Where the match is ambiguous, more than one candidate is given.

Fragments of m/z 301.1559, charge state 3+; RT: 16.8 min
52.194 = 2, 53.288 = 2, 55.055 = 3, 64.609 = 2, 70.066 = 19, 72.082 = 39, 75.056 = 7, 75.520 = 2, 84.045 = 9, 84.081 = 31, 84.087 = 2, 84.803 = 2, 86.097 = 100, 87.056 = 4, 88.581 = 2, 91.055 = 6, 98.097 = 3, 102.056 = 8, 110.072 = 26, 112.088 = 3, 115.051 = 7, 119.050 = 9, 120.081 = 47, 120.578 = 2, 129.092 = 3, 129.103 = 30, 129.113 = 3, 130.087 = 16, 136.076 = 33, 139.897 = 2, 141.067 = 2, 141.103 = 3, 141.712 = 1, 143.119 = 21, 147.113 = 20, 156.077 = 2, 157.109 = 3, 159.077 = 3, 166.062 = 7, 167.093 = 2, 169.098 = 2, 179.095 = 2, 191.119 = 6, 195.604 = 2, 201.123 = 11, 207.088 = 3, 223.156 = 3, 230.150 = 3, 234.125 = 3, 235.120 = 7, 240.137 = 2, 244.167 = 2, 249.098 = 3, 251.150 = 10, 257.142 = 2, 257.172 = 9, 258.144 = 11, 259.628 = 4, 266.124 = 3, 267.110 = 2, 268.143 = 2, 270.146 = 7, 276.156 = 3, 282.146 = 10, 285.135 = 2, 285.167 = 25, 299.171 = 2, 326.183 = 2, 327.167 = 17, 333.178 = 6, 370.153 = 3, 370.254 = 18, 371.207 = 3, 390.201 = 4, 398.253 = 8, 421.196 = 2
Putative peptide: LHFGGGGEK - fairly high
Monoisotopic mass: 900.4454 Da
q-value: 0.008
Precursor neutral mass: 900.446 Da
Residues whose order the peaks leave open: L1-H2, F3-G5
Assigned peaks: 84.045 (immonium E-H2O); 84.081 (immonium K-NH3); 86.097 (immonium L/I); 102.056 (immonium E); 110.072 (immonium H); 120.081 (immonium F); 129.103 (y1-H2O); 130.087 (y1-NH3); 147.113 (y1); 167.093 (y3++); 195.604 (y4++); 223.156 (a2); 251.150 (b2); 258.144 (y2-H2O); 276.156 (y2); 333.178 (y3); 390.201 (y4)

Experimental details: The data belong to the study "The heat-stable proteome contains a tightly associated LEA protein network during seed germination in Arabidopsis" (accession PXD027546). The sample was taken from Arabidopsis thaliana. The sample: strain: Col-0; genotype: wild type; extract: heat-stable protein fraction. The protein sample was treated with trypsin for digestion. Which instrument and fragmentation? Q Exactive HF and HCD.